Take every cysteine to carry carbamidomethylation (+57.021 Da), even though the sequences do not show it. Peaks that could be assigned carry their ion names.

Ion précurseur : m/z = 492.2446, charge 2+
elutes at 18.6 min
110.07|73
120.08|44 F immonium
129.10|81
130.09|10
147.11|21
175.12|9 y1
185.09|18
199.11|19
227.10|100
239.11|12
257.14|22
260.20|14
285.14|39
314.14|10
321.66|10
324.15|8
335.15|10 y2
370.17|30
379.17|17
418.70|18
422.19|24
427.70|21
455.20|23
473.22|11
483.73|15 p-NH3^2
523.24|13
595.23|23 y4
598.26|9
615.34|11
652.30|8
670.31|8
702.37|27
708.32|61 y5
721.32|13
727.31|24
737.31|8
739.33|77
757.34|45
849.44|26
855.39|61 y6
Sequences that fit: {"KFLMECR": 0.99}
Modifications: only the fixed ones
Formula: C42H70N12O11S2
Calculated monoisotopic mass: 982.4728 Da
Precursor error: +1.8 ppm
Share of listed intensity explained: 21%
Bonds covered: 5 of 6
Precursor neutral mass: 982.475 Da
Stretches of unproven order: M4-E5

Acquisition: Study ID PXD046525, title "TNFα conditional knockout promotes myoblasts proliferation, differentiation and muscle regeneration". The sample was obtained from Mus musculus. The sample: material: primary myoblasts; genotype: floxed control (Tnf flox); time: 2 days differentiation; extract: cytoplasmic protein fraction. Protease for the digest: trypsin. Fragmentation was carried out by HCD, with Orbitrap Exploris 480 as the instrument.